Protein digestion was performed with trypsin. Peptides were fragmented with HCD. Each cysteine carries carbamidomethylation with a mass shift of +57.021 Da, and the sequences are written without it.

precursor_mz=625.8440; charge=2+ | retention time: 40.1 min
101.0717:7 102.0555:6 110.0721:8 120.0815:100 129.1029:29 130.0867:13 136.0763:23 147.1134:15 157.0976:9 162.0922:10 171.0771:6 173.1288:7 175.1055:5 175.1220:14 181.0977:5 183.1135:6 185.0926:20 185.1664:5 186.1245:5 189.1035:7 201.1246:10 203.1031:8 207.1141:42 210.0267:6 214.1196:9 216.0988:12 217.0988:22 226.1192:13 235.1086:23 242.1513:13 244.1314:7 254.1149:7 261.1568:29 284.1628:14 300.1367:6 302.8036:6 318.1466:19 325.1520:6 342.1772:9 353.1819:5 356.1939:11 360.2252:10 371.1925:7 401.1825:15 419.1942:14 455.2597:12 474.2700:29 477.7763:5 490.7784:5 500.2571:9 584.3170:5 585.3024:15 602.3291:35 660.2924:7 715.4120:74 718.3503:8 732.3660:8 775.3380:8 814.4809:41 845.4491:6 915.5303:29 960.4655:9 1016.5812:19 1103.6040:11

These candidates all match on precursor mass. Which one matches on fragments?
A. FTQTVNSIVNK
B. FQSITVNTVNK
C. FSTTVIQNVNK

(C)

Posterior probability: 0.99
Ions assigned: imm. Q (101.0717), imm. F (120.0815), y1-H2O (129.1029), y1-NH3 (130.0867), y1 (147.1134), internal TV-CO (173.1288), internal TV-H2O (183.1135), internal TT-H2O (185.0926), internal NV-CO (186.1245), internal TV (201.1246), internal TT (203.1031), a2 (207.1141), internal NV (214.1196), b2-H2O (217.0988), b2 (235.1086), internal IQ (242.1513), y2-NH3 (244.1314), y2 (261.1568), b3-H2O (318.1466), internal QNV (342.1772), internal IQN (356.1939), y3 (360.2252), b4-H2O (419.1942), internal VIQN (455.2597), y4 (474.2700), y5-NH3 (585.3024), y5 (602.3291), y6 (715.4120), y7 (814.4809), y8 (915.5303), y9 (1016.5812), y10 (1103.6040)